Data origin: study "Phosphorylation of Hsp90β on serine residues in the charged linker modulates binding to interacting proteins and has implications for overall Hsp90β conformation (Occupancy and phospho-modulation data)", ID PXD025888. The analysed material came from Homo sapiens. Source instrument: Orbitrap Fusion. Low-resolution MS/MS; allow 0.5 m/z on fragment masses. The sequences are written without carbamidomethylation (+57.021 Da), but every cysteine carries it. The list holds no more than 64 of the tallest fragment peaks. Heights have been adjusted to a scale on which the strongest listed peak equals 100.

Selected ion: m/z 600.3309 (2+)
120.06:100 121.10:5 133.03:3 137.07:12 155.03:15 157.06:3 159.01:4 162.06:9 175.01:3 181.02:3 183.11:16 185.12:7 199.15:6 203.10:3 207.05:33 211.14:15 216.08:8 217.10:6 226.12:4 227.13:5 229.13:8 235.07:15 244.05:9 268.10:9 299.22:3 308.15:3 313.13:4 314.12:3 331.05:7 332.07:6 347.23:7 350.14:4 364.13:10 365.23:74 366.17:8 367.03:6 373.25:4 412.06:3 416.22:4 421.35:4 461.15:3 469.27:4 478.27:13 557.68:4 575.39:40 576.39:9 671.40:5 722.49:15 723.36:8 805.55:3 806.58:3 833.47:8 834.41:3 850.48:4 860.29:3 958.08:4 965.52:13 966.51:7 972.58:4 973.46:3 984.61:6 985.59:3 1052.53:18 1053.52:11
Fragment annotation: {"137.07": "y1-H2O", "155.03": "y1", "207.05": "a2", "235.07": "b2", "268.10": "y2", "347.23": "y3-H2O", "350.14": "b3", "365.23": "y3", "366.17": "y3+i", "461.15": "b4-NH3", "478.27": "y4", "575.39": "y5", "576.39": "y5+i", "722.49": "y6", "723.36": "y6+i", "833.47": "y7-NH3", "834.41": "y7-NH3+i", "850.48": "y7", "965.52": "y8", "966.51": "y8+i", "1052.53": "y9", "1053.52": "y9+i"}
Top hit: FSDQFPLPLK[Label:13C(6)15N(2)]
Probability: 0.99
Other contenders: none in contention
Modified residues: a heavy SILAC label on K10; Chemical formula: C52[13C]6H86N10[15N]2O15; Intensity explained: 51%; Cleavages seen: 9 of 9; Source protein: Transportin-1 (TNPO1, Q92973); Species: Homo sapiens; Neutral mass: 1198.647 Da; Residues the ladder does not order: none